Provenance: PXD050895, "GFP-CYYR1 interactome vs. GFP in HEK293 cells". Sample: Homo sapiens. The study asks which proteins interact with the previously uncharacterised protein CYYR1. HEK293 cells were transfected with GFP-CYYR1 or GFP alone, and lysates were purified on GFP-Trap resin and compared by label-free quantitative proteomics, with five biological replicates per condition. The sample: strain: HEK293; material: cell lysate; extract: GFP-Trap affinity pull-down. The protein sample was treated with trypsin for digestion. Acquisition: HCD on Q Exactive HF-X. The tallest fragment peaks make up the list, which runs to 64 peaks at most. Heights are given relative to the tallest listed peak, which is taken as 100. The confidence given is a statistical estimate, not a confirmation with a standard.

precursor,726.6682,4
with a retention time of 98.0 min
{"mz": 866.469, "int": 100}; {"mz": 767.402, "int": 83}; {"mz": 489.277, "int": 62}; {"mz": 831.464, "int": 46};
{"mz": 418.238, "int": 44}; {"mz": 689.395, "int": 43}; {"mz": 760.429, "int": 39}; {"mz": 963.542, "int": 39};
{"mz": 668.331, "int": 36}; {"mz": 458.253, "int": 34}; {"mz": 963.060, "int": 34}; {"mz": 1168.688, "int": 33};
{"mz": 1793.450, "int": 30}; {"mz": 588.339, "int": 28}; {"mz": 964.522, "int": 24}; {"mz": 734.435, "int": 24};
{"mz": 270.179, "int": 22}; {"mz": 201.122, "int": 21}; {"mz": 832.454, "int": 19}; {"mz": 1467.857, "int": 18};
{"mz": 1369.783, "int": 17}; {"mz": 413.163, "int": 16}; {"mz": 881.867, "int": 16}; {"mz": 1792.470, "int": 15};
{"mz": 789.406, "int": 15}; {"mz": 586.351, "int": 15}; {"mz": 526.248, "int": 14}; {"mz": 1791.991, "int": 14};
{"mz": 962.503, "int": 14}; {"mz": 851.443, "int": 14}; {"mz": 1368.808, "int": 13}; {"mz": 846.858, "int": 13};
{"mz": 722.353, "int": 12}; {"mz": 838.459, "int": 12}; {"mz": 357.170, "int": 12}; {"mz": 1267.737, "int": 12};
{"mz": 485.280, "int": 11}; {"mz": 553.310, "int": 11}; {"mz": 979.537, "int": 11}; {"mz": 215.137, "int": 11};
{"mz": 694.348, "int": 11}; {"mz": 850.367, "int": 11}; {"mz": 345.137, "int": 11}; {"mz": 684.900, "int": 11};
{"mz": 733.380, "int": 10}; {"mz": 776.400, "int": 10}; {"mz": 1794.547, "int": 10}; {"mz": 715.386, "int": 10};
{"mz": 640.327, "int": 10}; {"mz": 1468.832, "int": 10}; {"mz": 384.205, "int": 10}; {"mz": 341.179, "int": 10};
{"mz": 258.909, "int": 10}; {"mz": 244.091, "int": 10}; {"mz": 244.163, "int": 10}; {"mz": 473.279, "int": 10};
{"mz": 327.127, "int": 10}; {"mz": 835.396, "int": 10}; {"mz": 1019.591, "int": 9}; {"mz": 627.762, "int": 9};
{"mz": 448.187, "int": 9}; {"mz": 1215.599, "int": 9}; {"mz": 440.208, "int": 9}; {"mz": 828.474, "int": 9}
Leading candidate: DLRAPDVVIGADTIVTVGGLILEKPVDK
Match confidence: 90%
Molecular formula: C130H223N33O41
Theoretical neutral mass: 2902.6379 Da
Bonds covered: 13 of 27
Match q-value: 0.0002
Species: Homo sapiens
Precursor neutral mass: 2902.644 Da
Peak identities:
ion	m/z
y4+	458.253
y5+	586.351
y6+	715.386
y7+	828.474
y11+	1168.688
y12+	1267.737
y13+	1368.808
y13++	684.900
y14+	1467.857
y14++	734.435
y19++	963.060
y20++	1019.591
b5+	553.310
b6+	668.331
b7+	767.402
b7++	384.205
b8+	866.469
b9+	979.537
a2+	201.122
GAD internal	244.091
GADT internal	345.137
Apparently also in the isolation window: GLVSTLQSATEQMAATVAGSVR, 3+, precursor 726.38. Ions: b3+ 270.179, y4+ 418.238, y5+ 489.277, y6+ 588.339, y8+ 760.429, y9+ 831.464, y10+ 962.503